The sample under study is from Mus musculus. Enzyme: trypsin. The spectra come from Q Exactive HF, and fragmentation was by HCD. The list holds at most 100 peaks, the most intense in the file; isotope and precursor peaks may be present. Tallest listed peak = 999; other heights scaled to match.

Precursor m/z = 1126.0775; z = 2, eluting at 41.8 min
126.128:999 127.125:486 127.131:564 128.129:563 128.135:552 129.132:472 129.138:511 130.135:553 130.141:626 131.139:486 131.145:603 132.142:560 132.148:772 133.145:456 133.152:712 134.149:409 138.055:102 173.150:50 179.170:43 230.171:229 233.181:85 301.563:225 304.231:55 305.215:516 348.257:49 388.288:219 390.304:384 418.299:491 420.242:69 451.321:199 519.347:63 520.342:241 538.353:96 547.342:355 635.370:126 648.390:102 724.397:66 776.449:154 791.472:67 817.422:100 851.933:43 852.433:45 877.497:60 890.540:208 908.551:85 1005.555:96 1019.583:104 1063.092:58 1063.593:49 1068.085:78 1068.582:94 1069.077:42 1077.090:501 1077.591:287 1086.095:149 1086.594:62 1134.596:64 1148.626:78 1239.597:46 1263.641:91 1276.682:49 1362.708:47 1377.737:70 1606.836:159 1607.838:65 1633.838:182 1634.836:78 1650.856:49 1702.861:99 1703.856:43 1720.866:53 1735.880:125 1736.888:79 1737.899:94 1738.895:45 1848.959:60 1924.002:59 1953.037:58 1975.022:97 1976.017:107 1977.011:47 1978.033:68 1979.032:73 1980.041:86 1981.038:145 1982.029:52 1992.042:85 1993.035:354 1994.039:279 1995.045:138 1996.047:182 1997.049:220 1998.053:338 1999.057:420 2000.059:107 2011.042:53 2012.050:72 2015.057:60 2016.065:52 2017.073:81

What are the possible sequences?
(tmtpro)-IETQTQEEVRDS(ph)K(tmtpro) (99%)

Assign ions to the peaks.
tag reporter = 126.128 | tag reporter = 132.148 | tag reporter = 133.152 | tag reporter = 130.141 | tag reporter = 131.145 | tag reporter = 127.131 | tag reporter = 128.129 | tag reporter = 132.142 | tag reporter = 130.135 | tag reporter = 128.135 | intact tag = 305.215 | tag reporter = 129.138 | precursor-H3PO4++ = 1077.090 | b1+ = 418.299 | tag reporter = 131.139 | tag reporter = 127.125 | tag reporter = 129.132 | tag reporter = 133.145 | tag reporter = 134.149 | a1+ = 390.304 | b2+ = 547.342 | precursor-H3PO4++ 13C = 1077.591 | y2-H3PO4+ = 520.342 | y5-H3PO4+ = 890.540 | y1+ = 451.321 | b11+ = 1633.838 | y11-H3PO4+ = 1606.836 | b4+ = 776.449 | y3-H3PO4+ = 635.370 | y12-H3PO4+ = 1735.880 | y6-H3PO4+ = 1019.583 | b3+ = 648.390 | b11++ = 817.422 | b12-H3PO4+ = 1702.861 | b6+ = 1005.555 | y12-H3PO4+ 13C2 = 1737.899 | b8+ = 1263.641 | y12-H3PO4+ 13C = 1736.888 | y7-H3PO4+ = 1148.626 | b11+ 13C = 1634.836 | y9-H3PO4+ = 1377.737 | y4-H3PO4+ = 791.472 | y11-H3PO4+ 13C = 1607.838 | b7+ = 1134.596 | a2+ = 519.347 | b5+ = 877.497 | y8-H3PO4+ = 1276.682 | b9+ = 1362.708 | y12-H3PO4+ 13C3 = 1738.895 | b12-H3PO4++ 13C = 852.433 | b12-H3PO4+ 13C = 1703.856 | b12-H3PO4++ = 851.933

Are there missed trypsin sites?
1, on the C-terminal side of R10.

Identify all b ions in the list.
b1, b2, b3, b4, b5, b6, b7, b8, b9 and b11.

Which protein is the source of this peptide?
Secretogranin-2 (Scg2, Q03517), residues 259 to 271.

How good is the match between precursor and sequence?
theoretical_mz=1126.0768; error=+0.6 ppm.